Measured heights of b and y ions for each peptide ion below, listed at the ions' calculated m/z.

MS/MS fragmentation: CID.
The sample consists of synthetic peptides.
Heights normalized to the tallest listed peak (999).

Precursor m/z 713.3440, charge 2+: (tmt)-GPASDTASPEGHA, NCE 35
227.114|80 <y2>
284.135|100 <y3>
287.192|40 <b1>
384.244|30 <b2>
385.177|30 <y8(2+)>
413.178|60 <y4>
455.282|50 <b3>
486.207|50 <y10(2+)>
510.231|370 <y5>
521.725|60 <y11(2+)>
542.314|50 <b4>
570.252|50 <y12(2+)>
597.263|210 <y6>
657.341|400 <b5>
668.300|999 <y7>
668.820|919 <b12(2+)>
758.388|100 <b6>
769.348|270 <y8>
829.425|230 <b7>
916.457|629 <b8>
971.406|20 <y10>
1013.510|20 <b9>
1139.496|10 <y12>
1142.553|240 <b10>
1199.574|340 <b11>

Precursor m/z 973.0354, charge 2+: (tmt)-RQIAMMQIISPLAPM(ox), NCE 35
334.143|20 <y3>
544.280|60 <y5>
544.799|50 <b7(2+)>
601.341|50 <b8(2+)>
627.414|20 <b3>
631.312|50 <y6>
657.883|110 <b9(2+)>
698.451|20 <b4>
701.399|340 <b10(2+)>
744.396|10 <y7>
749.925|20 <b11(2+)>
806.467|380 <b12(2+)>
829.492|40 <b5>
841.986|999 <b13(2+)>
857.480|10 <y8>
890.512|100 <b14(2+)>
960.532|20 <b6>
1088.591|60 <b7>
1201.675|90 <b8>
1314.759|220 <b9>
1401.791|190 <b10>
1611.928|50 <b12>
1682.965|260 <b13>

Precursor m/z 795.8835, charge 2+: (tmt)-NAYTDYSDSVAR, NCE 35
246.156|10 <y2>
344.213|200 <b1>
345.224|50 <y3>
415.250|320 <b2>
432.257|999 <y4>
507.230|10 <y9(2+)>
547.283|50 <y5>
578.314|300 <b3>
624.281|60 <y11(2+)>
634.315|120 <y6>
679.361|180 <b4>
797.379|10 <y7>
912.406|110 <y8>
957.452|130 <b6>
1013.453|180 <y9>
1044.484|70 <b7>
1159.510|889 <b8>
1176.517|200 <y10>
1246.542|80 <b9>
1247.554|230 <y11>
1345.611|70 <b10>
1416.648|140 <b11>

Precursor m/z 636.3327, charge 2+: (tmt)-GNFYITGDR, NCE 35
287.192|60 <b1>
290.146|10 <y2>
347.167|40 <y3>
401.235|120 <b2>
448.215|120 <y4>
548.303|240 <b3>
561.299|90 <y5>
711.366|519 <b4>
724.362|130 <y6>
824.450|569 <b5>
871.431|110 <y7>
925.498|250 <b6>
982.520|60 <b7>
985.474|70 <y8>
1097.547|999 <b8>

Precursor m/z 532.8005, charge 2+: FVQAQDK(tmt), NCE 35
247.144|160 <b2>
375.203|539 <b3>
376.276|500 <y1>
409.732|869 <y5(2+)>
446.240|440 <b4>
459.266|110 <y6(2+)>
491.303|959 <y2>
574.298|360 <b5>
619.361|859 <y3>
689.325|230 <b6>
690.398|999 <y4>
818.457|220 <y5>

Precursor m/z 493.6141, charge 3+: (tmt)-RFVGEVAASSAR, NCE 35
175.119|240 <y1>
193.639|70 <b1(2+)>
210.614|20 <y4(2+)>
246.156|80 <y2>
267.173|30 <b2(2+)>
316.708|30 <b3(2+)>
331.185|50 <y7(2+)>
333.188|90 <y3>
345.218|100 <b4(2+)>
386.271|130 <b1>
395.706|320 <y8(2+)>
409.740|889 <b5(2+)>
420.220|390 <y4>
424.217|40 <y9(2+)>
459.274|559 <b6(2+)>
473.751|360 <y10(2+)>
530.311|430 <b8(2+)>
533.340|20 <b2>
547.285|20 <y11(2+)>
562.294|729 <y6>
573.827|240 <b9(2+)>
617.343|330 <b10(2+)>
632.408|60 <b3>
652.862|160 <b11(2+)>
661.363|999 <y7>
689.430|30 <b4>
790.405|30 <y8>
818.472|120 <b5>
847.427|60 <y9>
917.541|50 <b6>
946.495|20 <y10>
988.578|20 <b7>
1059.615|10 <b8>
1093.564|10 <y11>

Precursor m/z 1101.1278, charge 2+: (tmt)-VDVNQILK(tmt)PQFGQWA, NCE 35
329.239|30 <b1>
444.266|150 <b2>
543.334|80 <b3>
608.283|40 <y5>
652.372|10 <y9(2+)>
657.377|70 <b4>
684.934|220 <b8(2+)>
733.461|30 <b9(2+)>
736.341|50 <y6>
772.943|20 <y11(2+)>
785.435|220 <b5>
797.490|150 <b10(2+)>
833.394|490 <y7>
871.024|200 <b11(2+)>
879.499|10 <y13(2+)>
898.520|290 <b6>
899.535|310 <b12(2+)>
937.012|20 <y14(2+)>
963.564|330 <b13(2+)>
1011.604|460 <b7>
1056.604|699 <b14(2+)>
1190.652|210 <y8>
1303.736|150 <y9>
1368.861|999 <b8>
1416.820|50 <y10>
1544.879|30 <y11>
1593.973|20 <b10>
1658.922|40 <y12>
1741.041|10 <b11>
1757.990|50 <y13>
1798.063|10 <b12>
1873.017|30 <y14>

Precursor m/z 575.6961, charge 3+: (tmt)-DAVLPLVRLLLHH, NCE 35
293.136|10 <y2>
345.197|20 <b1>
406.220|20 <y3>
416.234|10 <b2>
515.303|50 <b3>
547.350|50 <b8(2+)>
549.351|30 <y9(2+)>
603.892|30 <b9(2+)>
628.387|70 <b4>
660.434|140 <b10(2+)>
690.946|20 <y12(2+)>
716.976|569 <b11(2+)>
725.440|20 <b5>
785.506|999 <b12(2+)>
788.489|10 <y6>
838.524|10 <b6>
1432.945|20 <b11>

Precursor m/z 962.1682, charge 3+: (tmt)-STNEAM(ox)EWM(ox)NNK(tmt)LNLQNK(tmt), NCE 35
618.377|500 <y3>
661.335|500 <b4>
731.461|500 <y4>
732.373|500 <b5>
772.470|500 <y9(2+)>
845.504|999 <y5>
939.027|500 <y11(2+)>

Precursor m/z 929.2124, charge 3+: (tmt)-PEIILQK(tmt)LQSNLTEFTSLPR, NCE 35
272.172|55 <y2>
287.171|222 <y5(2+)>
385.256|55 <y3>
456.266|888 <b2>
472.288|278 <y4>
532.293|55 <y9(2+)>
569.350|666 <b3>
573.336|166 <y5>
632.830|111 <y11(2+)>
640.921|943 <b7(2+)>
682.434|611 <b4>
696.859|111 <y12(2+)>
697.463|833 <b8(2+)>
720.404|666 <y6>
753.402|111 <y13(2+)>
761.492|999 <b9(2+)>
795.518|555 <b5>
805.008|444 <b10(2+)>
849.446|278 <y7>
862.030|611 <b11(2+)>
918.572|278 <b12(2+)>
950.494|333 <y8>
969.095|389 <b13(2+)>
996.060|222 <y15(2+)>
1033.617|721 <b14(2+)>
1052.602|666 <y16(2+)>
1063.578|222 <y9>
1107.151|222 <b15(2+)>
1109.144|444 <y17(2+)>
1157.675|333 <b16(2+)>
1165.686|833 <y18(2+)>
1177.621|333 <y10>
1201.191|111 <b17(2+)>
1230.207|111 <y19(2+)>
1257.733|55 <b18(2+)>
1264.653|666 <y11>
1280.834|111 <b7>
1306.259|611 <b19(2+)>
1392.712|389 <y12>
1393.918|278 <b8>
1505.796|222 <y13>